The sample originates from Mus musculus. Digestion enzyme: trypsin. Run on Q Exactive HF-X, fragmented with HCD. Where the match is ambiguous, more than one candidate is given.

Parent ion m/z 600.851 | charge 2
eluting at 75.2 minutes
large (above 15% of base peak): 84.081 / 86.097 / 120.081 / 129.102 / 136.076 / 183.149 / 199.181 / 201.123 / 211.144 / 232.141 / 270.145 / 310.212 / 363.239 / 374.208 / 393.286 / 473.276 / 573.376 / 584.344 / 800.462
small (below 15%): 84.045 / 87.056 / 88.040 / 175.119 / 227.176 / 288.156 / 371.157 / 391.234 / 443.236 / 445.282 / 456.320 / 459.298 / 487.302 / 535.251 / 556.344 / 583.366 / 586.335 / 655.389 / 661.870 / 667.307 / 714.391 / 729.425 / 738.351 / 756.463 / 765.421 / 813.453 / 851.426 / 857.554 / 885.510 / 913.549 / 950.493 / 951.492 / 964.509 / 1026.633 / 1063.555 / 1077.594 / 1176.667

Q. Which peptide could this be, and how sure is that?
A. SSLLAEIQALR
Reliability: 0.99

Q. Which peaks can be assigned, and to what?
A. Imm-E-H2O 84.045, Imm-L/I 86.097, y1 175.119, b3-H2O 270.145, b3 288.156, y4 487.302, y6 729.425, y7 800.462, y8 913.549, y9 1026.633

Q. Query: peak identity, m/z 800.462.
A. m/z 800.462 is due to y7, that is, the last 7 residues (AEIQALR), charge 1+.

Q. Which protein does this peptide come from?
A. Pericentrin (Pcnt, P48725), residues 2156 to 2166.